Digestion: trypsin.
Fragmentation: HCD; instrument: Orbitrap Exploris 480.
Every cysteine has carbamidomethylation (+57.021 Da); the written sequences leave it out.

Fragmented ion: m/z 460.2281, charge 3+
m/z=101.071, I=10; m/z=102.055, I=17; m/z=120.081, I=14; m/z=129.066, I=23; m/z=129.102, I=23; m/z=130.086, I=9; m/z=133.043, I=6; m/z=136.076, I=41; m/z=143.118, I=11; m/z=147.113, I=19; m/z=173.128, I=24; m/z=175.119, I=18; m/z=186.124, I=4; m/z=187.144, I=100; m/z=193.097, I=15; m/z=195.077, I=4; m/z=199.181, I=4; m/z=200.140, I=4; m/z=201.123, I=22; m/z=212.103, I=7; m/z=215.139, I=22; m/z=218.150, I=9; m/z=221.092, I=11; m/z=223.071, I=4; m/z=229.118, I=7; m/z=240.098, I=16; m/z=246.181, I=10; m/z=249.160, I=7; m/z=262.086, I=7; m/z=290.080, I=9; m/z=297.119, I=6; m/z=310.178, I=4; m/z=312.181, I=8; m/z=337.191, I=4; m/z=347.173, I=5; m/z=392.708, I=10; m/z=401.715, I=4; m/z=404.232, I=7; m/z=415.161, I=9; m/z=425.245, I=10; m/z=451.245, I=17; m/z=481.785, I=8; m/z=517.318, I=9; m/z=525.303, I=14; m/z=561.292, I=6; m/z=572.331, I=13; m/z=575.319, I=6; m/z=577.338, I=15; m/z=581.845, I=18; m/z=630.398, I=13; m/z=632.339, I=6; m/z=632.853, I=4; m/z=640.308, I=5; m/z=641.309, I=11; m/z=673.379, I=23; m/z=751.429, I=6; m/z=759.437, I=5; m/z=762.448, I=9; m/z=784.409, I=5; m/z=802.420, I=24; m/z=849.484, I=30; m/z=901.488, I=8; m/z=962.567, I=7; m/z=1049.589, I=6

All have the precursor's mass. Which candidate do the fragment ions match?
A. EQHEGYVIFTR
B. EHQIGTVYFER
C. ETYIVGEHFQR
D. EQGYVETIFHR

EQGYVETIFHR, option D. Ion types: b and y; matched: 2 for A, 1 for B, 1 for C and 10 for D.

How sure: confident, 99%
Assignments: 136.08 imm(Y), 802.42 y6, 673.38 y5, 175.12 y1, 102.06 a1, 451.25 y7^2, 240.10 b2-H2O, 120.08 imm(F), 572.33 y4, 392.71 y6-H2O^2, 101.07 imm(Q), 901.49 y7, 312.18 y2, 561.29 y9^2, 297.12 b3-H2O, 784.41 y6-H2O, 401.72 y6^2, 337.19 y5^2
Probable second peptide in the scan: TILSISGKPGLYK (3+, m/z 459.61): 147.11 y1, 215.14 b2, 310.18 y2, 577.34 y5, 762.45 y7, 849.48 y8, 962.57 y9